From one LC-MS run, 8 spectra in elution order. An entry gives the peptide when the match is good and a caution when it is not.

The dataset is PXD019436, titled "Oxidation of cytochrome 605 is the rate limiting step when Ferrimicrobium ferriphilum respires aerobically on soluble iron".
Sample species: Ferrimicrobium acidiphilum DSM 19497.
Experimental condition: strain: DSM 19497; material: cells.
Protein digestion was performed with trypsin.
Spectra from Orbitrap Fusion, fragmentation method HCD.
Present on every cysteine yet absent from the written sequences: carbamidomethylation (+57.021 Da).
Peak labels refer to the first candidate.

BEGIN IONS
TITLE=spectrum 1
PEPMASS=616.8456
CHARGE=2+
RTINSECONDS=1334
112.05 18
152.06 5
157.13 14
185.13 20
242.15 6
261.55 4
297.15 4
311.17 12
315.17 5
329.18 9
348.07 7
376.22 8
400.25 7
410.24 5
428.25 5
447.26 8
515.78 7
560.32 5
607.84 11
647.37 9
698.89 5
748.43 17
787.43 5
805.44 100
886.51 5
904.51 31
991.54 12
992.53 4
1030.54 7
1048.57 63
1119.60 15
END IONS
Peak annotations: 376.22 = y3, 447.26 = y4, 647.37 = y6, 748.43 = y7, 805.44 = y8, 904.51 = y9, 991.54 = y10, 1048.57 = y11, 1119.60 = y12, 185.13 = b2, 242.15 = b3, 329.18 = b4, 428.25 = b5, 787.43 = y8-H2O, 886.51 = y9-H2O, 1030.54 = y11-H2O, 515.78 = y11-H2O^2, 311.17 = b4-H2O, 410.24 = b5-H2O, 157.13 = a2, 400.25 = a5, 607.84 = prec-H2O^2, 315.17 = internal AGSV
Likeliest peptide: LAGSVGTSIATQK - almost certain
Chemical formula: C52H93N15O19; Calculated mass: 1231.6772 Da; Precursor mass error: -0.5 ppm; Protein match: Uncharacterized protein (FEAC_18150, A0A0D8FT46); Species: Ferrimicrobium acidiphilum; Specificity: one end was not made by the enzyme; Order not fixed by the main ion series: S8-I9, T11-K13

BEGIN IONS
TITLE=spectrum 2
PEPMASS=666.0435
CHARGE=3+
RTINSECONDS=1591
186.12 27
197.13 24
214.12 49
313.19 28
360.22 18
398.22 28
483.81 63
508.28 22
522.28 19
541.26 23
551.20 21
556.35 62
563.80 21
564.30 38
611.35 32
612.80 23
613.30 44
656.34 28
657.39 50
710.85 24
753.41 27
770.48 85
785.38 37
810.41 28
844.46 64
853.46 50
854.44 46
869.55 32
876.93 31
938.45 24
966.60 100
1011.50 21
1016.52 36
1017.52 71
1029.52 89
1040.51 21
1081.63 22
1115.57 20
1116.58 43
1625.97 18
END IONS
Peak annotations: 360.22 = y3, 556.35 = y5, 657.39 = y6, 770.48 = y7, 869.55 = y8, 966.60 = y9, 483.81 = y9^2, 1081.63 = y10, 611.35 = b7, 1029.52 = b11, 563.80 = b12^2, 398.22 = b9-H2O^2, 186.12 = internal GK, 197.13 = internal PV, 214.12 = internal VN, 313.19 = internal VVN, 564.30 = b12^2 iso1
Likeliest peptide: SAGKPAVTTTDPVLTPVVNK via the M+1 peak - highly likely
Chemical formula: C88H151N23O29; Calculated mass: 1994.1048 Da; Protein match: Ferritin-like domain protein (FEAC_11960, A0A0D8FUW5); Species: Ferrimicrobium acidiphilum; Order not fixed by the main ion series: S1-V7, P16-V17, V18-K20

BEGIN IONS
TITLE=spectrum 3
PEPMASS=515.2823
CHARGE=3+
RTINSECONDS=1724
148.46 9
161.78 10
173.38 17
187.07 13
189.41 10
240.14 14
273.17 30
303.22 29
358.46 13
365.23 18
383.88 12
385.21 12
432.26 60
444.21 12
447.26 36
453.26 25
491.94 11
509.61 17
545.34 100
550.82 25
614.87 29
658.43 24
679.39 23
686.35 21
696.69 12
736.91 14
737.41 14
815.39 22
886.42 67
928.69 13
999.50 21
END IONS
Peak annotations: 303.22 = y2, 432.26 = y3, 545.34 = y4, 273.17 = y4^2, 658.43 = y5, 365.23 = y6^2, 550.82 = y9^2, 614.87 = y10^2, 679.39 = y11^2, 453.26 = y11^3, 187.07 = b2, 444.21 = b4, 815.39 = b7, 886.42 = b8, 999.50 = b9, 509.61 = prec-NH3^3
Likeliest peptide: ADEKIEQ(deam)AIIEKR - almost certain
Chemical formula: C66H114N18O24; Calculated mass: 1542.8253 Da; Precursor mass error: -0.2 ppm; Protein match: Elongation factor P (efp, A0A0D8FR86); Species: Ferrimicrobium acidiphilum; Order not fixed by the main ion series: A1-D2, I5-Q7, K12-R13

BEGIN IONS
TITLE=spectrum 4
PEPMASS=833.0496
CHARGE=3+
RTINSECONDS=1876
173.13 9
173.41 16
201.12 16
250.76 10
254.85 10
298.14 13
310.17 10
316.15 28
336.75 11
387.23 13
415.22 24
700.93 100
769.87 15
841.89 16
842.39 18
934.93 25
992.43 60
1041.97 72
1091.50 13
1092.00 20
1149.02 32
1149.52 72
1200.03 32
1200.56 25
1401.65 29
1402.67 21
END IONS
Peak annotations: 1401.65 = y12, 769.87 = y13^2, 841.89 = y15^2, 934.93 = y17^2, 992.43 = y18^2, 1041.97 = y19^2, 1091.50 = y20^2, 1149.02 = y21^2, 201.12 = b2, 316.15 = b3, 415.22 = b4, 298.14 = b3-H2O, 173.13 = a2, 387.23 = a4, 842.39 = y15^2 iso1, 1092.00 = y20^2 iso1, 1149.52 = y21^2 iso1
Likeliest peptide: VTDVVDADGSHPDLTQEEADLDR - highly likely
Chemical formula: C102H161N29O44; Calculated mass: 2496.1252 Da; Precursor mass error: +0.7 ppm; Protein match: Copper-sensing transcriptional repressor CsoR (csoR, A0A0D8FYY4); Species: Ferrimicrobium acidiphilum; Specificity: one end was not made by the enzyme; Order not fixed by the main ion series: V1-T2, A7-D8, G9-S10, P12-R23

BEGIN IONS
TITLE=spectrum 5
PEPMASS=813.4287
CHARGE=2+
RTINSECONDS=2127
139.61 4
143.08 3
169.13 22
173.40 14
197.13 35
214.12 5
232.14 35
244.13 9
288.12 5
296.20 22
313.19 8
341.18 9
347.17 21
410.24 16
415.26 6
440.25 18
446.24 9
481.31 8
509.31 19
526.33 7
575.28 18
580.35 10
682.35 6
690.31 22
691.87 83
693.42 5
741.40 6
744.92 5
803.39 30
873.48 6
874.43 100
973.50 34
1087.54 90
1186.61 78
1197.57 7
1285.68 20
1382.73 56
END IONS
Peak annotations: 232.14 = y2, 347.17 = y3, 446.24 = y4, 575.28 = y5, 690.31 = y6, 803.39 = y7, 874.43 = y8, 973.50 = y9, 1087.54 = y10, 1186.61 = y11, 1285.68 = y12, 1382.73 = y13, 691.87 = y13^2, 741.40 = y14^2, 244.13 = b3, 341.18 = b4, 440.25 = b5, 313.19 = a4, 169.13 = internal VP-CO, 197.13 = internal VP, 214.12 = internal VN, 296.20 = internal VPV, 410.24 = internal PVVN, 509.31 = internal PVVNV, 580.35 = internal PVVNVA
Likeliest peptide: SGVPVVNVALDEVN(deam)GR - almost certain
Chemical formula: C69H116N20O25; Calculated mass: 1624.8420 Da; Precursor mass error: +0.5 ppm; Protein match: ANTAR domain protein (FEAC_27820, A0A0D8FQD6); Species: Ferrimicrobium acidiphilum; Order not fixed by the main ion series: S1-G2, G15-R16

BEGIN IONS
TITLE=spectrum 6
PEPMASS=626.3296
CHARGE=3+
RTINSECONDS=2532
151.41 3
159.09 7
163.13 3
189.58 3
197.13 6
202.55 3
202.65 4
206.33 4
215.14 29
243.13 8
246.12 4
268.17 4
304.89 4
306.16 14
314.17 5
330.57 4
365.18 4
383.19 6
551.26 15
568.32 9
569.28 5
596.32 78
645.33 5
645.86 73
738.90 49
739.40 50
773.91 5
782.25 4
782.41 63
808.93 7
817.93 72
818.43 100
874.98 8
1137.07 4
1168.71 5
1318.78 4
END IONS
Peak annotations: 306.16 = y2, 645.33 = y5, 596.32 = y10^2, 645.86 = y11^2, 738.90 = y12^2, 782.41 = y13^2, 817.93 = y14^2, 243.13 = b2, 314.17 = b3, 808.93 = y14-H2O^2, 383.19 = b4-H2O, 569.28 = b5-H2O, 215.14 = a2, 159.09 = immonium W, 739.40 = y12^2 iso1, 818.43 = y14^2 iso1
Likeliest peptide: ELASWVGSVFRPIQ(deam)MR - highly likely
Chemical formula: C85H133N23O23S; Calculated mass: 1875.9665 Da; Precursor mass error: +0.2 ppm; Protein match: SEC-C motif protein (FEAC_18260, A0A0D8FU32); Species: Ferrimicrobium acidiphilum; Order not fixed by the main ion series: E1-L2, G7-R11, P12-Q14, M15-R16

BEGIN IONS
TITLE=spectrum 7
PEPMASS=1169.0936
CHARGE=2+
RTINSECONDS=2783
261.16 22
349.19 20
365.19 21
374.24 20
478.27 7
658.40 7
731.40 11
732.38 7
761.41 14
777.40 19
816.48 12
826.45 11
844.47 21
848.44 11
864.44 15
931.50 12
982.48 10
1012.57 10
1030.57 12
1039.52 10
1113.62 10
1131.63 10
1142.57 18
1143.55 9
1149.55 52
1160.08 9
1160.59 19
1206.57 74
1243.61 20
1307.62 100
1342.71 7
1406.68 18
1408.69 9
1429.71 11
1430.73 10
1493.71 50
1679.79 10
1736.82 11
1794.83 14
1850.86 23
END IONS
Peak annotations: 731.40 = y7, 931.50 = y9, 1030.57 = y10, 1149.55 = b10, 1307.62 = b12, 1406.68 = b13, 1160.08 = prec-H2O^2, 1160.59 = prec-NH3^2
Likeliest peptide: VNEEHAAELRASVEAIDGATVR - less likely

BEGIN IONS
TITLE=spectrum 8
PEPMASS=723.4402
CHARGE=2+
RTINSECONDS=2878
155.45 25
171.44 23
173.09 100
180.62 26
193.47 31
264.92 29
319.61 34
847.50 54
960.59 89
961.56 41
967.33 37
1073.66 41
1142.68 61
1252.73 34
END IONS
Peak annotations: 173.09 = y2, 847.50 = b8, 960.59 = b9, 1073.66 = b10, 1142.68 = b11-H2O
Likeliest peptide: VAELLHALILSLPG - highly likely
Chemical formula: C68H116N16O18; Calculated mass: 1444.8654 Da; Precursor mass error: +0.3 ppm; Protein match: maltose alpha-D-glucosyltransferase (treS, A0A0D8FYM6); Species: Ferrimicrobium acidiphilum; Specificity: one end was not made by the enzyme; Order not fixed by the main ion series: V1-L8, S11-L12, P13-G14